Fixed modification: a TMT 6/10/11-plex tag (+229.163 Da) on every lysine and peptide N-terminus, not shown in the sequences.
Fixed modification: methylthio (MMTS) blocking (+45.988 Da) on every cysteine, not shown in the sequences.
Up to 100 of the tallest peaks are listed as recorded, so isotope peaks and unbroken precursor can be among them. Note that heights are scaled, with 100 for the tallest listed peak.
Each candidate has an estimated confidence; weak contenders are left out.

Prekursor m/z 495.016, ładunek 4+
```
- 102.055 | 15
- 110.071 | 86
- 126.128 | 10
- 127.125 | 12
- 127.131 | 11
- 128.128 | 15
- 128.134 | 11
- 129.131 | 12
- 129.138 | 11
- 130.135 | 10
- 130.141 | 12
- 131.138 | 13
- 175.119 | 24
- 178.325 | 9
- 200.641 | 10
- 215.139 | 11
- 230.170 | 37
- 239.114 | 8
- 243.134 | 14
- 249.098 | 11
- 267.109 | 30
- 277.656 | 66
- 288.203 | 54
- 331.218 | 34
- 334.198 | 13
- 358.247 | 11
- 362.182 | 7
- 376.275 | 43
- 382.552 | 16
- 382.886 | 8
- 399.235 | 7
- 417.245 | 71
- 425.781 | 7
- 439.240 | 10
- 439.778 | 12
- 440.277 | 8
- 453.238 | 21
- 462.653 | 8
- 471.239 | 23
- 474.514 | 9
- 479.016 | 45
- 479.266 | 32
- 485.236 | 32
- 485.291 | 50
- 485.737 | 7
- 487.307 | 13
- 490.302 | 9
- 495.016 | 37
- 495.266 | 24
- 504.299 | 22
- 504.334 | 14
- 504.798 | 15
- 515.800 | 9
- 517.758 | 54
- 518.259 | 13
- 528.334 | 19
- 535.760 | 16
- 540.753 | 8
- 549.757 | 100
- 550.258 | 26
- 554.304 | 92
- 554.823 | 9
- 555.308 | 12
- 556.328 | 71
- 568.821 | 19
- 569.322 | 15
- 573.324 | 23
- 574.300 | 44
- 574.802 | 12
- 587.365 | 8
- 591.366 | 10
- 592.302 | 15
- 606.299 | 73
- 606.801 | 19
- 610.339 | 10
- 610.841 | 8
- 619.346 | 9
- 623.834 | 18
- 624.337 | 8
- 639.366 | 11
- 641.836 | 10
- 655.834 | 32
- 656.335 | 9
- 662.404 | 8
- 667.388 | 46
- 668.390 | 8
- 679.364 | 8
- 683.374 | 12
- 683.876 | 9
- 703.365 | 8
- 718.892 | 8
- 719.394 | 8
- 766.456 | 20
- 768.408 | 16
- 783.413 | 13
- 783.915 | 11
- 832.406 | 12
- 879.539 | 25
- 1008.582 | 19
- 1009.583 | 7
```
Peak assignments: 175.119 [y1 +R], 288.203 [y2 +L], 417.245 [y3 +Q(+0.98)], 554.304 [y4 +H], 277.656 [y4^2], 667.388 [y5 +L], 334.198 [y5^2], 766.456 [y6 +V], 879.539 [y7 +L], 1008.582 [y8 +E], 573.324 [y9^2 +H], 382.552 [y9^3], 331.218 [b1 +T], 485.291 [b3 +PG], 556.328 [b4 +A], 703.365 [b5 +M(+15.99)], 832.406 [b6 +E], 485.236 [b7^2 +H], 549.757 [b8^2 +E], 606.299 [b9^2 +L], 655.834 [b10^2 +V], 399.235 [y3-H2O], 639.366 [b5-CH4SO], 768.408 [b6-CH4SO], 540.753 [b8-H2O^2], 528.334 [a4], 479.016 [p-CH4SO^4], 495.016 [p^4], 215.139 [int. EL-CO], 239.114 [int. EH-CO], 243.134 [int. EL], 249.098 [int. EH-H2O], 267.109 [int. EH], 102.055 [E immonium], 110.071 [H immonium], 230.170 [tag ion], 126.128 [tag reporter], 127.125 [tag reporter], 127.131 [tag reporter], 128.128 [tag reporter], 128.134 [tag reporter], 129.131 [tag reporter], 129.138 [tag reporter], 130.135 [tag reporter], 130.141 [tag reporter], 131.138 [tag reporter], 382.886 [y9^3 iso1], 479.266 [p-CH4SO^4 iso1], 485.737 [b7^2 iso1], 495.266 [p^4 iso1], 550.258 [b8^2 iso1], 555.308 [y4 iso1], 606.801 [b9^2 iso1], 656.335 [b10^2 iso1], 668.390 [y5 iso1], 1009.583 [y8 iso1]
ID: TPGAM(+15.99)EHELVLHQ(+0.98)LR
Confidence: high
Modified residues: oxidation on M5 and deamidation on Q13
Chemical formula: C83[13C]4H142N23[15N]O26S
Theoretical neutral mass: 1976.0352 Da
Bonds covered: 13 of 14
Precursor neutral mass: 1976.035 Da
Order taken from the database: P2-G3

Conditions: Sample organism: Mus musculus. Experimental condition: strain: C57BL/6J; material: quadriceps muscle; extract: TiO2 phosphopeptide enrichment (acetyl-lysine flow-through); sex: female; mixed groups: young, aged, aged + Corylin, pooled reference. The sample was digested using trypsin. The instrument used was Orbitrap Fusion Lumos.